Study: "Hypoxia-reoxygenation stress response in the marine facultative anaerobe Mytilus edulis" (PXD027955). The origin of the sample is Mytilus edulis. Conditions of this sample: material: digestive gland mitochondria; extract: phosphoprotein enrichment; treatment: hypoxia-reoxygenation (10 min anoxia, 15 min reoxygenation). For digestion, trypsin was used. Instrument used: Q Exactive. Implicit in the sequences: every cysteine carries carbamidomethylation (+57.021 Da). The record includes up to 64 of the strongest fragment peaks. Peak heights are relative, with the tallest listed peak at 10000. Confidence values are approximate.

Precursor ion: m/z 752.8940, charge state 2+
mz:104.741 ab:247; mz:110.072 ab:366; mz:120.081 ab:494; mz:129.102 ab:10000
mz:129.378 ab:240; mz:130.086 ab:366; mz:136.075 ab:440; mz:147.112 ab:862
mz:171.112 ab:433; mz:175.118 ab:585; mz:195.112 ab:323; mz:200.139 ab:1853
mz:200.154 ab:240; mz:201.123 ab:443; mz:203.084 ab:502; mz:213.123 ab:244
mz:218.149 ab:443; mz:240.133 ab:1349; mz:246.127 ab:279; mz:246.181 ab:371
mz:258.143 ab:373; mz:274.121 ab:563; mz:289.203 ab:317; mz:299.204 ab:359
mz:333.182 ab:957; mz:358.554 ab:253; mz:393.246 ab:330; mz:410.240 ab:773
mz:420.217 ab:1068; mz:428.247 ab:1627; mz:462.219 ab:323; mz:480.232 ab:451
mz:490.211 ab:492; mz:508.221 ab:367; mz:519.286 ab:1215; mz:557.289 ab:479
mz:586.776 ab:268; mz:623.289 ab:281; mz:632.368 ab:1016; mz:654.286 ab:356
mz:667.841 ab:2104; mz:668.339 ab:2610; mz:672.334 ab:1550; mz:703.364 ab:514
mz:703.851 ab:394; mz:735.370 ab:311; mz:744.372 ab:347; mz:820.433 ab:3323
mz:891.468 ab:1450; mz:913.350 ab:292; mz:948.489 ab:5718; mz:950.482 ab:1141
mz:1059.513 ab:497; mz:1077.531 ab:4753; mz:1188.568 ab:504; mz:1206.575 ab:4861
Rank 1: VAKEEGAGMIVSGTR - 99%
Modified residues: none
Elemental formula: C62H109N19O22S
Precursor error: +1.3 ppm
Cleavages seen: 12 of 14
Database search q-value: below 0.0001
Source protein: UspA domain-containing protein (MEDL_9929, A0A8S3QIJ9)
Position in protein: 104-118
Protein's organism: Mytilus edulis
Interpreted peaks:
* 175.118 = y1
* 333.182 = y3
* 420.217 = y4
* 519.286 = y5
* 632.368 = y6
* 820.433 = y8
* 891.468 = y9
* 948.489 = y10
* 1077.531 = y11
* 1206.575 = y12
* 667.841 = y13++
* 703.364 = y14++
* 171.112 = b2
* 299.204 = b3
* 428.247 = b4
* 557.289 = b5
* 1059.513 = y11-H2O
* 1188.568 = y12-H2O
* 410.240 = b4-H2O
* 744.372 = precursor-NH3++
* 200.139 = AK internal
* 240.133 = KE-H2O internal
* 258.143 = KE internal
* 668.339 = y13++ M+1